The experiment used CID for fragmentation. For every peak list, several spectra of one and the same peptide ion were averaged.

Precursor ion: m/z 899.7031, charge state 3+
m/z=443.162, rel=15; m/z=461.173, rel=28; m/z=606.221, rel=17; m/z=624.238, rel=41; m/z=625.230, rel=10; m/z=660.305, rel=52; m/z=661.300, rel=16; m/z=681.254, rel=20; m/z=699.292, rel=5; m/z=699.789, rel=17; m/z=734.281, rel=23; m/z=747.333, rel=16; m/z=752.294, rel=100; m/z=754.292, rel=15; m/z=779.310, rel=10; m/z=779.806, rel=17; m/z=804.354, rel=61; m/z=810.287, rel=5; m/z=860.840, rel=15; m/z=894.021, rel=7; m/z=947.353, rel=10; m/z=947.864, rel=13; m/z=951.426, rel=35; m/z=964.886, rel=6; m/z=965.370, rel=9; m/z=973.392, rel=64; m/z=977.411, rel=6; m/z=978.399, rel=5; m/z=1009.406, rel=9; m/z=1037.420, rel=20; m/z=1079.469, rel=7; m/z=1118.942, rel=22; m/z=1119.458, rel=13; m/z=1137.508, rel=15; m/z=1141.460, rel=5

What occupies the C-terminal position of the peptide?
K, that is, lysine.

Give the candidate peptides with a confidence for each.
SAC(cam)AAYGAPQYC(cam)C(cam)TGQFGSPQQC(cam)K [99%]

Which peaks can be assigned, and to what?
443.162 b5-H2O; 461.173 b5; 606.221 b6-H2O; 624.238 b6; 660.305 y5; 661.300 y5 13C; 681.254 b7; 699.292 y12^2+; 734.281 b8-H2O; 747.333 y6; 752.294 b8; 779.310 y13^2+; 779.806 y13^2+ 13C; 804.354 y7; 810.287 int PQYC(cam)C(cam)T; 860.840 y14^2+; 894.021 prec-NH3^3+; 951.426 y8; 964.886 y16-NH3^2+; 973.392 y16^2+; 977.411 b10; 978.399 b10 13C; 1037.420 y18^2+; 1079.469 y9; 1118.942 y19^2+; 1119.458 y10-NH3

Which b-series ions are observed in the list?
b5, b6, b7, b8 and b10.